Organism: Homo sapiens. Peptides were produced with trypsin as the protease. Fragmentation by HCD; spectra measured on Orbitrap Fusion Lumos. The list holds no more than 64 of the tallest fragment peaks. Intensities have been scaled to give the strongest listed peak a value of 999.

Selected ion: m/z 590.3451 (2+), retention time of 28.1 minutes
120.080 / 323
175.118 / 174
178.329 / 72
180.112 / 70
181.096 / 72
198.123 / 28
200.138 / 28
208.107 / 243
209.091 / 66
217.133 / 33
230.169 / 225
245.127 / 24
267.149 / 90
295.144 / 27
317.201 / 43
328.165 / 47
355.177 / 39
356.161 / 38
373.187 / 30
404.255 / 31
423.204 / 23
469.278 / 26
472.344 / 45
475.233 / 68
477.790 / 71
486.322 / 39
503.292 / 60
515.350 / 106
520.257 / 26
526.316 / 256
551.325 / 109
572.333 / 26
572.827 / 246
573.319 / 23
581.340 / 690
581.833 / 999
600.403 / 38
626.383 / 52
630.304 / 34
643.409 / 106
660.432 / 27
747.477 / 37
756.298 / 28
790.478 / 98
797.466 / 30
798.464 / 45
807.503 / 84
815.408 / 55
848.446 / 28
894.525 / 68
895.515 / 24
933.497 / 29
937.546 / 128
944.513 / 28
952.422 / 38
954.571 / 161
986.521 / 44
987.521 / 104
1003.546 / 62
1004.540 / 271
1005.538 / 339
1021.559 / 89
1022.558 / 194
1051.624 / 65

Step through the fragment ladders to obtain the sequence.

The precursor m/z of 590.3451 at charge 2+ translates to a neutral mass of 1178.676 Da.

y series, C-terminal residue first, counted from water plus a proton (19.018):
y1 175.118: +156.100 = R
y3 660.432: +485.314 = a mass that would fit K(+229.16) + Q
y4 807.503: +147.071 = F
y5 954.571: +147.068 = F
y6 1051.624: +97.053 = P
The gap from the last y ion to the whole peptide (MH+) is 128.06, which corresponds to Q

b series | from N-terminus | start H+ (1.007):
b 373.187: +372.180 = a gap that this step does not resolve
b 520.257: +147.070 = F
Remainder from the last b ion to MH+ minus water: 641.42 = a gap that this step does not resolve

Together the steps give QPFF[485.314 Da]R, with each open stretch written as its mass.

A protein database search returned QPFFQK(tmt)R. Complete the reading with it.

485.314 Da is QK(tmt), whose residues add up to 485.316.
Whole peptide: calculated 1178.676 Da, measured 1178.676.

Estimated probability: 95%
Identified fragments:
175.118,y1
660.432,y3
807.503,y4
404.255,y4^2
954.571,y5
477.790,y5^2
1051.624,y6
526.316,y6^2
373.187,b3
520.257,b4
503.292,b6^2
515.350,y2-NH3
643.409,y3-NH3
790.478,y4-NH3
937.546,y5-NH3
469.278,y5-NH3^2
208.107,b2-H2O
209.091,b2-NH3
355.177,b3-H2O
356.161,b3-NH3
630.304,b5-H2O
198.123,a2
581.340,precursor-H2O^2
581.833,precursor-NH3^2
217.133,int PF-CO
245.127,int PF
267.149,int FF-CO
295.144,int FF
423.204,int FFQ
486.322,int QK(tmt)
120.080,imm(F)
230.169,tag ion